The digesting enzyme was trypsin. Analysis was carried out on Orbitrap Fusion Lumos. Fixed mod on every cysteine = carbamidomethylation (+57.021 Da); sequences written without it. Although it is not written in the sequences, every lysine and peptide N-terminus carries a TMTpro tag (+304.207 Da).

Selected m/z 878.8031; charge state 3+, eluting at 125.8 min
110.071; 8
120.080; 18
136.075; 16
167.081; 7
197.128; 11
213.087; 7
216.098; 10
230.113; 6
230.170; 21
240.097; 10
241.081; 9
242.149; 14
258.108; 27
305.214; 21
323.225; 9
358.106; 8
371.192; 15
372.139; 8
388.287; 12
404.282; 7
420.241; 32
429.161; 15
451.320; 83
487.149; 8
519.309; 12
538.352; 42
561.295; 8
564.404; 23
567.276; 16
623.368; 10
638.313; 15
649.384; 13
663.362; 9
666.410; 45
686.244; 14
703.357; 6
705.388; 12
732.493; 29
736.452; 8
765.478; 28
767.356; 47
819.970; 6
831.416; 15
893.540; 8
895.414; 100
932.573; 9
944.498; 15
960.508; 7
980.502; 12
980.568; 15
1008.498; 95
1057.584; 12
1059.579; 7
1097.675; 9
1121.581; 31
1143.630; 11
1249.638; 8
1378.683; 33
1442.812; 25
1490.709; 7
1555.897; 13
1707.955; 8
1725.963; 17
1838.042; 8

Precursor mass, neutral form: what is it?
Taking the proton mass 1.00728 off the m/z and then multiplying by 3 gives 2633.387 Da.

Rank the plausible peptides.
N[+0.9840]M[+15.9949]AEQIIQEIYSQVQSK (prob. 0.99)

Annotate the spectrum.
895.41 is b5, 1008.50 is b6, 451.32 is y1, 767.36 is b4, 666.41 is y3, 538.35 is y2, 1378.68 is b9, 420.24 is b1, 1121.58 is b7, 765.48 is y4, 258.11 is int(EQ), 305.21 is whole tag, 567.28 is b2, 136.08 is imm. Y, 944.50 is b6-CH4SO, 638.31 is b3, 980.57 is y6, 371.19 is int(EQI), 831.42 is b5-CH4SO, 242.15 is int(QI), 649.38 is y3-NH3, 1057.58 is b7-CH4SO, 980.50 is a6, 1143.63 is y7, 240.10 is int(EQ-H2O), 216.10 is int(SQ), 1249.64 is b8, 893.54 is y5, 230.11 is int(EQ-CO), 703.36 is b4-CH4SO

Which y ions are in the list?
y1, y2, y3, y4, y5, y6 and y7.

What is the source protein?
Transketolase (Tkt, P40142), residues 265 to 281.

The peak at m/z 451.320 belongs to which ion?
m/z 451.320 is identified as y1, representing the last residue (K), charge 1+.

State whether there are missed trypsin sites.
Count: 0.